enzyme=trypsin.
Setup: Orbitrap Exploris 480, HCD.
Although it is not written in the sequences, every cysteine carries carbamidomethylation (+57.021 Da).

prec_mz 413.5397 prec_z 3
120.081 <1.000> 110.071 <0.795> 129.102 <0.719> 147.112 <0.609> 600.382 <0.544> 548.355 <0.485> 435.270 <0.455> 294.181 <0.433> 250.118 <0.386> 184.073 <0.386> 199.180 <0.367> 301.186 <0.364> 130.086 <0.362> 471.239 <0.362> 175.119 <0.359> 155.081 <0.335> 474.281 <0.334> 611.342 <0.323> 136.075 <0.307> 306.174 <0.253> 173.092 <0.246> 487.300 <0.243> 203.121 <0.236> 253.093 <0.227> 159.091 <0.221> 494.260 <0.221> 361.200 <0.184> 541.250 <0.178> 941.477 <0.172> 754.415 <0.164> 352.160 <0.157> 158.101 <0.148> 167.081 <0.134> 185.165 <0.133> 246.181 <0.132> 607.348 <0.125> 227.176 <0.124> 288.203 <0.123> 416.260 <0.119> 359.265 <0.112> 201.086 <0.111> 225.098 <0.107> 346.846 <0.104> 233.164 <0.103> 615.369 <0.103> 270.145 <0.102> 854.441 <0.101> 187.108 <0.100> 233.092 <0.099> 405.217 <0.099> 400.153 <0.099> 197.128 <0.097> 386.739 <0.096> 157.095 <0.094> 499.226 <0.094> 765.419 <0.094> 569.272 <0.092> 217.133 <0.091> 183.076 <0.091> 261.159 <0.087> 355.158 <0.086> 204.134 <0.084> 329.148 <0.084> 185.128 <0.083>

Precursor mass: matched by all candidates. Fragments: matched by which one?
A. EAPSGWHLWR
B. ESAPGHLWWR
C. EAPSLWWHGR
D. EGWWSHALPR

Answer A: EAPSGWHLWR. For the b and y ions, the match counts are 9 for A, 3 for B, 5 for C and 1 for D.

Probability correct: 99%
Explained peaks: 175.119 [y1], 361.200 [y2], 474.281 [y3], 611.342 [y4], 306.174 [y4(2+)], 854.441 [y6], 941.477 [y7], 471.239 [y7(2+)], 346.846 [y8(3+)], 201.086 [b2], 183.076 [b2-18], 173.092 [a2], 270.145 [a3], 110.071 [imm(H)], 159.091 [imm(W)]